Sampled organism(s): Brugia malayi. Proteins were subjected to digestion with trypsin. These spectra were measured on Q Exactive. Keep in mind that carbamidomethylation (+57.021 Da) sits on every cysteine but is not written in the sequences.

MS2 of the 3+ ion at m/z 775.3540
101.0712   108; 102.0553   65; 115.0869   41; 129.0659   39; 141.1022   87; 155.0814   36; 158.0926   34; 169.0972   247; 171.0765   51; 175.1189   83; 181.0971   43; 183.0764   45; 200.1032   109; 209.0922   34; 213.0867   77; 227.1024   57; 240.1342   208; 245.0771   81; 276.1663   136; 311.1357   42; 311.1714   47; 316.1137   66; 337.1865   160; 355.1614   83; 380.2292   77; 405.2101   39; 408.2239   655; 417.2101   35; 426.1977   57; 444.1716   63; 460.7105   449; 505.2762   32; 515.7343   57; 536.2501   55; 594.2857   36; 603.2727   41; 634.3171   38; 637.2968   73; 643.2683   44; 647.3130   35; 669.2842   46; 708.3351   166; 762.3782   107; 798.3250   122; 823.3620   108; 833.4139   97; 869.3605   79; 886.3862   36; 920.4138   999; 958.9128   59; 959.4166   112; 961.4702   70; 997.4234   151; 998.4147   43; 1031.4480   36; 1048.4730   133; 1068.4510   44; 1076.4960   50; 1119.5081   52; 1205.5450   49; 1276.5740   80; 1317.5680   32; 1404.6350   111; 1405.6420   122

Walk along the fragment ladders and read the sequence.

The neutral mass is 2323.040 Da for the 3+ precursor at m/z 775.3540.

Stepping through the y ions from the C-terminus, beginning from water plus a proton (19.018):
y1 175.1189: +156.1011 = R
y2 276.1663: +101.0474 = T
y3 405.2101: +129.0438 = E
y4 536.2501: +131.0400 = M
y5 637.2968: +101.0467 = T
y6 708.3351: +71.0383 = A
y7 823.3620: +115.0269 = maybe D
y8 920.4138: +97.0518 = P
y9 1048.4730: +128.0592 = Q
y10 1119.5081: +71.0351 = A
Last y ion to whole peptide (MH+): 1204.54 = an unread stretch

Reading the b ions from the N-terminus, with a proton (1.007) as the start:
b2 169.0972: +168.0899 = a gap that could be A + P
b4 337.1865: +168.0893 = a gap that could be A + P
b5 408.2239: +71.0374 = A
b6 505.2762: +97.0523 = P
b7 634.3171: +129.0409 = E
b8 762.3782: +128.0611 = Q
b9 833.4139: +71.0357 = A
b10 961.4702: +128.0563 = Q
b11 1076.4960: +115.0258 = D
b12 1205.5450: +129.0490 = E
b13 1276.5740: +71.0290 = A
b14 1404.6350: +128.0610 = Q

Together the steps give [168.0899 Da][168.0893 Da]APEQAQDEAQP[115.0269 Da]ATMETR, with each open stretch written as its mass.

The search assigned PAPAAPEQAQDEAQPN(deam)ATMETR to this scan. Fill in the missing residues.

The gap of 168.0899 is PA, calculated 168.090.
The gap of 168.0893 is PA, calculated 168.090.
The gap of 115.0269 is N(deam), calculated 115.027.
Peptide mass: 2323.039 Da (calculated).

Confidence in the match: 0.99
Interpreted peaks:
101.0712	Q immonium
102.0553	E immonium
141.1022	a2
158.0926	y1-NH3
169.0972	b2
175.1189	y1
200.1032	internal QA
209.0922	internal PE-H2O
213.0867	internal PN(deam)
227.1024	internal PE
240.1342	internal APA
245.0771	internal DE
276.1663	y2
311.1714	internal APAA
316.1137	internal DEA
337.1865	b4
355.1614	internal PEQ
380.2292	a5
405.2101	y3
408.2239	b5
426.1977	internal APEQ
444.1716	internal AQDE
460.7105	y8++
505.2762	b6
515.7343	y9-H2O++
536.2501	y4
594.2857	internal PAAPEQ
634.3171	b7
637.2968	y5
669.2842	internal PEQAQD
708.3351	y6
762.3782	b8
823.3620	y7
833.4139	b9
920.4138	y8
958.9128	y17++
959.4166	y17++ M+1
961.4702	b10
1031.4480	y9-NH3
1048.4730	y9
1076.4960	b11
1119.5081	y10
1205.5450	b12
1276.5740	b13
1404.6350	b14
1405.6420	b14 M+1